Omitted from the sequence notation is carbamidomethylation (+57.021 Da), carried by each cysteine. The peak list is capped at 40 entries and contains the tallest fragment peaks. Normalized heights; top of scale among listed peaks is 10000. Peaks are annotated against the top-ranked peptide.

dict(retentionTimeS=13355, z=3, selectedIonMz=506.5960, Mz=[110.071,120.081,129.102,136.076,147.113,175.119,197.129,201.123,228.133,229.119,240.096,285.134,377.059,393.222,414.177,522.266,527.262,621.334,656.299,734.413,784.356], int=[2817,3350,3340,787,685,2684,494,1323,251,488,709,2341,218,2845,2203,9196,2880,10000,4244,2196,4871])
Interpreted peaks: imm(H) 110.071, imm(F) 120.081, y1+ 175.119, internal VE-CO 201.123, internal VE 229.119, b2+ 285.134, y3+ 393.222, b3+ 414.177, y4+ 522.266, b4+ 527.262, y5+ 621.334, b5+ 656.299, y6+ 734.413, b6+ 784.356
Putative peptide: HFELEQIVEAFR
How sure: very high
Cleavages seen: 9 of 11
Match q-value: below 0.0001
Protein match: Alcohol dehydrogenase, zinc-containing (PP_4760, Q88DR3)
Residues: 310-321
Order not shown by the fragments: H1-F2, A10-F11

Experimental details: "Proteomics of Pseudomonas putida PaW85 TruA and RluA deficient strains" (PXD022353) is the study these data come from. This one is from Pseudomonas putida KT2440. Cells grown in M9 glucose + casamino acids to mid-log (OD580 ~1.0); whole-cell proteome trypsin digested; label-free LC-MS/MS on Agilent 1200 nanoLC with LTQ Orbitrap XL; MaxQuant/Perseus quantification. Conditions of this sample: strain: PaW85 (KT2440 isogenic); material: whole cells; genotype: wild type; medium: M9 glucose + casamino acids; time: mid-log phase. Digestion of the proteins employed trypsin. Spectrometer: LTQ Orbitrap XL.